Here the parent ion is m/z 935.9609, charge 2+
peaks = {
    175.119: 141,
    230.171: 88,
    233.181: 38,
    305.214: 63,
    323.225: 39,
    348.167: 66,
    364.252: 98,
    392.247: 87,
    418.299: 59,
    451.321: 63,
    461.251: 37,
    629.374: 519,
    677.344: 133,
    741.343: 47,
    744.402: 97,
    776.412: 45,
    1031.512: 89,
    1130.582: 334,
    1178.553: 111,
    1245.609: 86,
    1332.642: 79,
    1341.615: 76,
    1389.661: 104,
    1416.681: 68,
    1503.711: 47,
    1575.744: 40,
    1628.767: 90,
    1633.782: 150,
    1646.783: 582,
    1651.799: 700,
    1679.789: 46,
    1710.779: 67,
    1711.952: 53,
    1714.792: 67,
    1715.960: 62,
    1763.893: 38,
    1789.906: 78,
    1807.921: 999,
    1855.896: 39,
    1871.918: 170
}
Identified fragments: y1 (175.119), intact tag (305.214), a1 (364.252), b1 (392.247), y5 (629.374), b4-CH4SO (677.344), b4 (741.343), y6 (744.402), b5-CH4SO (776.412), y9 (1031.512), y10 (1130.582), b9-CH4SO (1178.553), y11 (1245.609), y12 (1332.642), b10 (1341.615), b13-NH3 (1679.789)
Interpretation: [TMTpro]-SM[Oxidation]SDVSAEDVQNLR
Reliability: 0.99
PTMs: a TMTpro tag on the N-terminus and oxidation on M2
Molecular formula: C69[13C]7H128N20[15N]2O30S
Calculated mass: 1869.9063 Da
Mass error: +0.5 ppm
Matched intensity: 35%
Bonds covered: 9 of 13
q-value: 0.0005
Neutral mass: 1869.907 Da

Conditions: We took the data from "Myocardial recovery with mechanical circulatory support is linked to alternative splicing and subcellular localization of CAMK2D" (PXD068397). The sample was taken from Homo sapiens. Proteolytic enzyme: trypsin. Instrument used: Q Exactive HF-X. Processing: isotope clusters collapsed and converted to charge 1; other peaks left as measured.